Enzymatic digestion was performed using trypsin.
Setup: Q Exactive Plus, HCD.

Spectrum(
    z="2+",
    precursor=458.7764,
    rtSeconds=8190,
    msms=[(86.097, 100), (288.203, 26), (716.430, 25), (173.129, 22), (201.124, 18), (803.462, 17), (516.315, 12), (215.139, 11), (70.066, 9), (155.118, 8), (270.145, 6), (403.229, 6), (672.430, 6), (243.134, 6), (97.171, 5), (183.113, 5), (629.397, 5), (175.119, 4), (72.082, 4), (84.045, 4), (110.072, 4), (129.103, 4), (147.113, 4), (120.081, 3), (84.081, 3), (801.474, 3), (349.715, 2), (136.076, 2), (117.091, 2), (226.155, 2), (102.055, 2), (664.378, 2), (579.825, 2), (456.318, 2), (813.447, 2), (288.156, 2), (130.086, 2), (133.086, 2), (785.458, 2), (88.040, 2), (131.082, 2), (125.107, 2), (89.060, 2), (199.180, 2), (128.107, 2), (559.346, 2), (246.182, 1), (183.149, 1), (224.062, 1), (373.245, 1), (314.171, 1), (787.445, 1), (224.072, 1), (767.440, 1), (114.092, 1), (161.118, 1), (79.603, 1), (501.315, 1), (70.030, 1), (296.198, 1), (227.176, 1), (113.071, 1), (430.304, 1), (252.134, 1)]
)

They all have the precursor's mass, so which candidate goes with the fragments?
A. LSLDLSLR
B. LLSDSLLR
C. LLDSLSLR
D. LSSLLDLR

Choice D, LSSLLDLR.

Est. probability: 99%
Fragment matches: {"y1": 175.119, "y2": 288.203, "y3": 403.229, "y4": 516.315, "y5": 629.397, "y6": 716.430, "y7": 803.462, "b2": 201.124, "b3": 288.156, "y6-H2O++": 349.715, "y7-H2O": 785.458, "b2-H2O": 183.113, "b3-H2O": 270.145, "a2": 173.129, "internal LL-CO": 199.180, "internal LL": 227.176, "imm. L/I": 86.097, "imm. D": 88.040}